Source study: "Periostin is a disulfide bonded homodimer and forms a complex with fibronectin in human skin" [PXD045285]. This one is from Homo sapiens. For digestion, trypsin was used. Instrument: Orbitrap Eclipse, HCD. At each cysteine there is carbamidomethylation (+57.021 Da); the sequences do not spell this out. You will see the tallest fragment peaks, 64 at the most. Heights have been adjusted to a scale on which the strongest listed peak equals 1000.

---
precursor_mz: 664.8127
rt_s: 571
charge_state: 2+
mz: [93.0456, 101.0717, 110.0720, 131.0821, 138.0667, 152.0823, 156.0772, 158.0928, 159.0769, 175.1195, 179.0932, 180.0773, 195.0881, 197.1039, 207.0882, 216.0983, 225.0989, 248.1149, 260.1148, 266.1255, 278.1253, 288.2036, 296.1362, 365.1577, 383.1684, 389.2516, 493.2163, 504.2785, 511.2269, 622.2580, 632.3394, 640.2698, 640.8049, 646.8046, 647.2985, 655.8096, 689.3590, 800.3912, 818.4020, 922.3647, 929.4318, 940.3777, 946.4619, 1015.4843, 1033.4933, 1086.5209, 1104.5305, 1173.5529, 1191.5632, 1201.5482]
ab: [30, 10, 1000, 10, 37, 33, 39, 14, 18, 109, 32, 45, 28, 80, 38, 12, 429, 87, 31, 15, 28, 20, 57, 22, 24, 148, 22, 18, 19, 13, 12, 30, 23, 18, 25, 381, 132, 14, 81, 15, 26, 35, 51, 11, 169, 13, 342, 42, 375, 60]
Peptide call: HSASQEGQDTIR
Estimated confidence: high, 99%
PTMs: none
Molecular formula: C52H85N19O22
Backbone bonds with an ion: 11 of 11
Peak labels: 101.0717 (imm. Q) | 110.0720 (imm. H) | 131.0821 (SA-CO internal) | 158.0928 (y_1-NH3) | 159.0769 (SA internal) | 175.1195 (y_1) | 197.1039 (a_2) | 207.0882 (b_2-H2O) | 216.0983 (SQ internal) | 225.0989 (b_2) | 278.1253 (b_3-H2O) | 288.2036 (y_2) | 296.1362 (b_3) | 365.1577 (b_4-H2O) | 383.1684 (b_4) | 389.2516 (y_3) | 493.2163 (b_5-H2O) | 504.2785 (y_4) | 511.2269 (b_5) | 622.2580 (b_6-H2O) | 632.3394 (y_5) | 640.2698 (b_6) | 655.8096 (precursor-H2O++) | 689.3590 (y_6) | 800.3912 (y_7-H2O) | 818.4020 (y_7) | 922.3647 (b_9-H2O) | 929.4318 (y_8-NH3) | 940.3777 (b_9) | 946.4619 (y_8) | 1015.4843 (y_9-H2O) | 1033.4933 (y_9) | 1086.5209 (y_10-H2O) | 1104.5305 (y_10) | 1173.5529 (y_11-H2O) | 1191.5632 (y_11)